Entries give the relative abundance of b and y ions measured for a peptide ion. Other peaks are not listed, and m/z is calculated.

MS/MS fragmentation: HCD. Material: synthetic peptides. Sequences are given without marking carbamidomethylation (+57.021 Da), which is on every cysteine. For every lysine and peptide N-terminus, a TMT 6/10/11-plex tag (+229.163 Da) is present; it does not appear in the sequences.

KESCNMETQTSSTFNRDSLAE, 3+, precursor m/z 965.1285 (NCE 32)
148.060:6 <y1>,
219.098:12 <y2>,
358.739:12 <b2^2>,
482.270:6 <b4^2>,
539.292:35 <b5^2>,
587.428:6 <b1>,
604.812:35 <b6^2>,
669.333:100 <b7^2>,
719.857:59 <b8^2>,
783.886:53 <b9^2>,
804.385:18 <y7>,
834.410:35 <b10^2>,
877.926:6 <b11^2>,
921.442:12 <b12^2>,
951.453:12 <y8>,
971.966:6 <b13^2>,
1052.501:18 <y9>,
1139.533:18 <y10>,
1226.565:35 <y11>,
1281.602:6 <b18^2>,
1327.612:29 <y12>,
1337.659:18 <b7>,
1455.671:12 <y13>,
1556.719:12 <y14>

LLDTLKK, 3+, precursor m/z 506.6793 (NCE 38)
343.254:36 <b1>,
367.270:6 <y2^2>,
376.276:22 <y1>,
423.812:8 <y3^2>,
456.338:11 <b2>,
474.336:100 <y4^2>,
531.850:17 <y5^2>,
571.365:41 <b3>,
571.881:8 <b6^2>,
588.392:31 <y6^2>,
733.534:2 <y2>,
785.497:3 <b5>,
846.618:1 <y3>

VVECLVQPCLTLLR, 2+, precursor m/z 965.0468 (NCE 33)
175.119:40 <y1>,
288.203:3 <y2>,
329.239:100 <b1>,
401.287:4 <y3>,
428.307:49 <b2>,
502.335:3 <y4>,
557.350:45 <b3>,
615.419:2 <y5>,
717.380:48 <b4>,
830.464:56 <b5>,
872.502:51 <y7>,
929.533:50 <b6>,
1000.561:32 <y8>,
1057.591:69 <b7>,
1099.629:25 <y9>,
1212.713:14 <y10>,
1372.744:24 <y11>,
1501.786:29 <y12>,
1600.855:38 <y13>,
1754.975:3 <b13>